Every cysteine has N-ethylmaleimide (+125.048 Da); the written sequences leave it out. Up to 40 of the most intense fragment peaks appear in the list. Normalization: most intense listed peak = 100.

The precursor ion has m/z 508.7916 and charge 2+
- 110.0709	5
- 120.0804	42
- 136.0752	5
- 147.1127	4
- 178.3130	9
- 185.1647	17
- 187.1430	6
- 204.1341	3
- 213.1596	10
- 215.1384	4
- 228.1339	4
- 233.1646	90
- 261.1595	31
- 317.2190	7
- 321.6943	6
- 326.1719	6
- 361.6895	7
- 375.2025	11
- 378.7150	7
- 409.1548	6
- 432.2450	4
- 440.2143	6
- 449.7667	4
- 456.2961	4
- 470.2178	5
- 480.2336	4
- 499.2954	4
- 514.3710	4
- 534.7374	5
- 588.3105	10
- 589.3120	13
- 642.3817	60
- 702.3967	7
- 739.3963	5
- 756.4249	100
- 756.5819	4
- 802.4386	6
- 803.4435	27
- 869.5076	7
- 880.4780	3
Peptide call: FINPLDLGK
Confidence: very strong
PTMs: none; Elemental formula: C48H77N11O13; Mass error: -1.6 ppm; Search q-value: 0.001; Peptide ends: one end was not made by the enzyme; Order taken from the database: P4-L5
Interpreted peaks: 756.4249 -> y7+ | 233.1646 -> a2+ | 642.3817 -> y6+ | 120.0804 -> F immonium | 261.1595 -> b2+ | 375.2025 -> b3+ | 317.2190 -> y3+ | 378.7150 -> y7++ | 869.5076 -> y8+ | 440.2143 -> int(NPLD) | 326.1719 -> int(PLD) | 321.6943 -> y6++ | 739.3963 -> y7-NH3+ | 432.2450 -> y4+ | 228.1339 -> int(IN) | 147.1127 -> y1+ | 204.1341 -> y2+

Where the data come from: The study covers Yarrowia lipolytica and Rhodotorula toruloides. Conditions of this sample: strain: IFO0880; material: cells; method: label-free data-dependent acquisition, Orbitrap Fusion Lumos. Digestion of the proteins employed trypsin. The spectra were recorded with HCD fragmentation.